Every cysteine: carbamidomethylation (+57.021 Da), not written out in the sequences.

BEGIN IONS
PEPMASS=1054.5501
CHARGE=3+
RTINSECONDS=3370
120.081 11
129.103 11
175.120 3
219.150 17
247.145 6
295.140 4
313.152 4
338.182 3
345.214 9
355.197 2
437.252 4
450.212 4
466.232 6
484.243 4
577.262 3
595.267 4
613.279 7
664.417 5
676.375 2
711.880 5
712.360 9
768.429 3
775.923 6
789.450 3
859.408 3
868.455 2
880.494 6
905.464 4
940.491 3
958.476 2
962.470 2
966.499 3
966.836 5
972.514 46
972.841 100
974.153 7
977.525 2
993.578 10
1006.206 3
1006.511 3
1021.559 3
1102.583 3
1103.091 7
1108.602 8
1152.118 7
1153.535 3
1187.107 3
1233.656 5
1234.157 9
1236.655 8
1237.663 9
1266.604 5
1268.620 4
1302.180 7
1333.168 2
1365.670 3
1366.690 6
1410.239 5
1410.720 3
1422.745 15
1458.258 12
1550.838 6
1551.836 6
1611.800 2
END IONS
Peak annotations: y1 (175.120), y2 (338.182), y3 (437.252), y5 (664.417), y7 (880.494), y8 (993.578), y9 (1108.602), y10 (1236.655), y11 (1422.745), y11²⁺ (711.880), y12 (1550.838), y12²⁺ (775.923), y17²⁺ (1102.583), y18²⁺ (1152.118), y19²⁺ (1233.656), y20²⁺ (1302.180), y23²⁺ (1458.258), b2 (247.145), b7 (859.408), b8 (958.476), b13 (1611.800), a2 (219.150), internal-PSQ-H2O (295.140), internal-PSQ (313.152), internal-PSQH (450.212), internal-PSQHY (613.279), F immonium (120.081), y17²⁺ isotope (1103.091), y19²⁺ isotope (1234.157), y10 isotope (1237.663), y12 isotope (1551.836)
First choice: FVPSQHYVYMFLVKWQDLSEKVVYR
Confidence: 0.99
Runners-up: none
Molecular formula: C152H221N35O37S
Calculated mass: 3160.6208 Da
Explained intensity: 43%
Cleavages seen: 15 of 24
Order not shown by the fragments: F1-V2, P3-Q5, Y9-V13, S19-E20, K21-V22

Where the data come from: Sample species: Homo sapiens. The proteins had been digested by trypsin. The spectra were recorded with HCD fragmentation.